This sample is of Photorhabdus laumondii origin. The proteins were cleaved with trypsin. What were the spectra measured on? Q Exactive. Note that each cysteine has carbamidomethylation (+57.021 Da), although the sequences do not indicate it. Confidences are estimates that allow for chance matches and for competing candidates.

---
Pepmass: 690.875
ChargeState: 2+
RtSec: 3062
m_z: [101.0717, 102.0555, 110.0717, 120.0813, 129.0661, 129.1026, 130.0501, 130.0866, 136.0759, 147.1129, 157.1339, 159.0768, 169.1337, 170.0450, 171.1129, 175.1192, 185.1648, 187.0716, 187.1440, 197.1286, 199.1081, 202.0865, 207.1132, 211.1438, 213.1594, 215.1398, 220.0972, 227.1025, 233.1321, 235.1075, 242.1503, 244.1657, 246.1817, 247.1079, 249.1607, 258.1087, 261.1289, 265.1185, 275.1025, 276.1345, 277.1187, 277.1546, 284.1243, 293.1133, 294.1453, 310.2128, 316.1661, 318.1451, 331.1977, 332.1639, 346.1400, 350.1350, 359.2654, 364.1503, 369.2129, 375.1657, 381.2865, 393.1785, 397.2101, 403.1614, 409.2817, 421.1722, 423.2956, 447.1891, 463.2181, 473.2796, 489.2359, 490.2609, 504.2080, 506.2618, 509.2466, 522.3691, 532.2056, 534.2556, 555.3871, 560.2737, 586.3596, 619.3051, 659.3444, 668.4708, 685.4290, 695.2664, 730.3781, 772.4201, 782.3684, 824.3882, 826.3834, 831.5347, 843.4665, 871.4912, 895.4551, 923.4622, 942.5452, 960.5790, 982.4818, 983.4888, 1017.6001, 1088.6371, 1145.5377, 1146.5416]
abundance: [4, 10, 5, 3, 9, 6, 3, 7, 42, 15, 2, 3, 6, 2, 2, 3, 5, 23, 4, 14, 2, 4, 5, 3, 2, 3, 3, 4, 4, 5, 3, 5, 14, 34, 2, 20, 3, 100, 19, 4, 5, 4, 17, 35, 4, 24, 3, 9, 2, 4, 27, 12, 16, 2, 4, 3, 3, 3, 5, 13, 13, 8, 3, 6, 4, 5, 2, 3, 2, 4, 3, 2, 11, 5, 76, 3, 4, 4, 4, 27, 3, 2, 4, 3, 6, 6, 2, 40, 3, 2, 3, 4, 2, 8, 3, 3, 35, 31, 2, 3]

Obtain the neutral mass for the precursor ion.
1379.735 Da, obtained as 2 × (m/z − 1.00728).

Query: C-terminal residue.
Lysine, i.e. K.

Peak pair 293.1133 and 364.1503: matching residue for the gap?
The spacing comes out at 71.0370. That corresponds to alanine (A), residue mass 71.0371.

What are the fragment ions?
147.1129 = y1 +K; 246.1817 = y2 +V; 359.2654 = y3 +I; 555.3871 = y5 +PV; 668.4708 = y6 +L; 831.5347 = y7 +Y; 960.5790 = y8 +E; 1017.6001 = y9 +G; 1088.6371 = y10 +A; 293.1133 = b2 +EY; 364.1503 = b3 +A; 421.1722 = b4 +G; 129.1026 = y1-H2O; 130.0866 = y1-NH3; 275.1025 = b2-H2O; 346.1400 = b3-H2O; 403.1614 = b4-H2O; 532.2056 = b5-H2O; 695.2664 = b6-H2O; 102.0555 = a1; 265.1185 = a2; 393.1785 = a4; 101.0717 = internal AG-CO; 129.0661 = internal AG; 159.0768 = internal GE-CO; 169.1337 = internal PV-CO; 185.1648 = internal VI-CO; 187.0716 = internal GE; 197.1286 = internal PV; 207.1132 = internal YA-CO; 211.1438 = internal LP; 213.1594 = internal VI; 235.1075 = internal YA; 249.1607 = internal YL-CO; 258.1087 = internal AGE; 277.1546 = internal YL; 310.2128 = internal LPV; 350.1350 = internal GEY; 409.2817 = internal PVIV; 423.2956 = internal LPVI; 463.2181 = internal GEYL; 473.2796 = internal YLPV; 136.0759 = Imm-Y

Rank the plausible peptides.
- EYAGEYLPVIVK	near certain

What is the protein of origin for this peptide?
AbiEi antitoxin C-terminal domain-containing protein (GPY51_22460, A0A6L9JQ91), residues 222 to 233.